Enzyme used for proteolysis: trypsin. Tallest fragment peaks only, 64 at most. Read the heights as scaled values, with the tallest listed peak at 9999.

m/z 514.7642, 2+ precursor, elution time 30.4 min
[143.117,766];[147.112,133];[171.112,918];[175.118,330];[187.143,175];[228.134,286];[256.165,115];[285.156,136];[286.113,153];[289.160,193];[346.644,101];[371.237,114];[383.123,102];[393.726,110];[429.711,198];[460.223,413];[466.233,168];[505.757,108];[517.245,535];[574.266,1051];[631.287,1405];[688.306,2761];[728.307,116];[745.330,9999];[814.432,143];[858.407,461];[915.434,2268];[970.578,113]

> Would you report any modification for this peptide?
No.

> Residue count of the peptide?
It contains 13 residues.

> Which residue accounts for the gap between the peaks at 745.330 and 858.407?
The difference is 113.077, which corresponds to leucine or isoleucine (L/I), residue mass 113.084.

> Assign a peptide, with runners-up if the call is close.
IGIGGGGGGNGGR
P(correct): 99%

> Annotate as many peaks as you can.
745.330 y10; 688.306 y9; 915.434 y12; 631.287 y8; 574.266 y7; 171.112 b2; 143.117 a2; 517.245 y6; 858.407 y11; 460.223 y5; 175.118 y1; 228.134 internal GIG; 429.711 y11(2+); 289.160 y3; 286.113 internal GGGN; 285.156 internal GIGG; 728.307 y10-NH3; 505.757 precursor-H2O(2+)